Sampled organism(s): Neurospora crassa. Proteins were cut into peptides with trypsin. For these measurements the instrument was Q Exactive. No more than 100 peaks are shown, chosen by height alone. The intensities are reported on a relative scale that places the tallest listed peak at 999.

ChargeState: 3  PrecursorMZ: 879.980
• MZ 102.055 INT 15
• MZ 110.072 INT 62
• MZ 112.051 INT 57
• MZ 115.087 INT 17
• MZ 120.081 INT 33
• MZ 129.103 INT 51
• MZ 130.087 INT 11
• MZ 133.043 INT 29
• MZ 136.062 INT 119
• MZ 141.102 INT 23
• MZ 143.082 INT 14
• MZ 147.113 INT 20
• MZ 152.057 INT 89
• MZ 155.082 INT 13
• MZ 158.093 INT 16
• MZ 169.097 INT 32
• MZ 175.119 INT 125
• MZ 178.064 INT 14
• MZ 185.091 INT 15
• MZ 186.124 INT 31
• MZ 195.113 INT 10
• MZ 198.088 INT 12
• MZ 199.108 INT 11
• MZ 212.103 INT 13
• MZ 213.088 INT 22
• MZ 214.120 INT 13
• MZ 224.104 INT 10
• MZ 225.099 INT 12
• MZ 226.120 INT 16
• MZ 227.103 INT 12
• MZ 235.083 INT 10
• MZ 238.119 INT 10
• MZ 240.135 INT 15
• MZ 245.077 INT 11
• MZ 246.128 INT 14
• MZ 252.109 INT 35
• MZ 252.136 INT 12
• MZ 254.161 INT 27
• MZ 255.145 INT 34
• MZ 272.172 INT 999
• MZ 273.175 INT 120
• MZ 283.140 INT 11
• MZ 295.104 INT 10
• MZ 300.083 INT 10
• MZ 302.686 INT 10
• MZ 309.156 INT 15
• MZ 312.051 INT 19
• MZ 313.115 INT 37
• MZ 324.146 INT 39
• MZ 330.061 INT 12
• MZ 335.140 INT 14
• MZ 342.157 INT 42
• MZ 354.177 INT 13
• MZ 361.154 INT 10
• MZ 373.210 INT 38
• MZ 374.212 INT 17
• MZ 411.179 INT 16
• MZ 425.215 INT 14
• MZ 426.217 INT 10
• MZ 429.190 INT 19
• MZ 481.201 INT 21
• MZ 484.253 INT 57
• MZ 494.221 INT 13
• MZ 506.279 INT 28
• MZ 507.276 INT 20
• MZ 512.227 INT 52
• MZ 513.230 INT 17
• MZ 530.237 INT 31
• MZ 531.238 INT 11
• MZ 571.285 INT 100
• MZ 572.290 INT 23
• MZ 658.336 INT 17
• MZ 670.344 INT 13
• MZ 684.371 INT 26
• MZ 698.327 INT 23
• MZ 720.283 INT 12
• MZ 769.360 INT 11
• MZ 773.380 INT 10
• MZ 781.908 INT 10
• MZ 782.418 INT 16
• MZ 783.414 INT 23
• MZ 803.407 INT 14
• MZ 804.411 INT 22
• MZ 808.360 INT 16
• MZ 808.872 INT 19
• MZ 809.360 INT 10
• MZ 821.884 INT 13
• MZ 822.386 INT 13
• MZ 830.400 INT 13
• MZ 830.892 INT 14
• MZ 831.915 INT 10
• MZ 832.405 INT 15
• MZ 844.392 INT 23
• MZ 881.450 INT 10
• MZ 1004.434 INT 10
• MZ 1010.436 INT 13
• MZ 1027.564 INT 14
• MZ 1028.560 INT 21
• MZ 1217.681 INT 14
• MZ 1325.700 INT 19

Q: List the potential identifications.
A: GFHSTPAAS(+79.97)GDEDS(+79.97)DC(+57.02)C(+57.02)LSPDPR
ID confidence: 99%

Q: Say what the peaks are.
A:
E immonium 102.055
H immonium 110.072
internal-AA-CO 115.087
F immonium 120.081
C(cam) immonium 133.043
internal-PA-CO 141.102
internal-AA 143.082
y1-NH3+ 158.093
internal-PA 169.097
y1+ 175.119
internal-SP 185.091
internal-TP 199.108
internal-PD 213.088
internal-HS 225.099
internal-PAA 240.135
internal-DE 245.077
y2-H2O+ 254.161
y2-NH3+ 255.145
y2+ 272.172
y2+ iso1 273.175
b3-H2O+ 324.146
b3+ 342.157
internal-C(+57.02)LS 361.154
b4-H2O+ 411.179
b4+ 429.190
y4+ 484.253
b5-H2O+ 512.227
b5-H2O+ iso1 513.230
b5+ 530.237
b5+ iso1 531.238
y5+ 571.285
y5+ iso1 572.290
y6+ 684.371
b7+ 698.327
b8+ 769.360
y7+ 844.392
y8+ 1004.434
b11-H3PO4+ 1010.436

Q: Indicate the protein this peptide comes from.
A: Serine/threonine-protein kinase psk1 (stk-11, V5IPI0), residues 15 to 37.

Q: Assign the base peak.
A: At m/z 272.172 the ion is y2+, which denotes the last 2 residues (PR), charge 1+.

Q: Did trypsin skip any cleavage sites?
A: No missed sites.